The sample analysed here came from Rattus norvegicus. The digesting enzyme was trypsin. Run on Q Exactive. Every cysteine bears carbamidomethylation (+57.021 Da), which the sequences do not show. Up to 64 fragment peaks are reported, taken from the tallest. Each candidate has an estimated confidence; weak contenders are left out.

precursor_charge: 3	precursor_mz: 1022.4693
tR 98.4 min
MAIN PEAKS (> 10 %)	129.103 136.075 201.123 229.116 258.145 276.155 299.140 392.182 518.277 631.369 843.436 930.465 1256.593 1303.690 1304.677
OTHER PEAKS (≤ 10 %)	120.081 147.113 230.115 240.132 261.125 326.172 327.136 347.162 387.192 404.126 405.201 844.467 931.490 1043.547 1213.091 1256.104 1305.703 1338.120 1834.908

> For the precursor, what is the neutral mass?
That works out to 3064.386 Da: (m/z − 1.00728) × 3.

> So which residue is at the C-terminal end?
It is lysine (K).

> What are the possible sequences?
DIYYSSMEEICGGEKPYLSPDILEEK [firm]

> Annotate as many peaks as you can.
129.10 (y1-H2O) | 136.08 (Imm-Y) | 147.11 (y1) | 201.12 (a2) | 229.12 (b2) | 258.15 (y2-H2O) | 261.13 (internal PY) | 276.16 (y2) | 299.14 (internal YY-CO) | 326.17 (internal PDI) | 327.14 (internal YY) | 387.19 (y3-H2O) | 392.18 (b3) | 404.13 (internal CGGE) | 405.20 (y3) | 518.28 (y4) | 631.37 (y5) | 843.44 (y7) | 930.47 (y8) | 1043.55 (y9) | 1256.10 (y22^2+) | 1303.69 (y11) | 1834.91 (y16)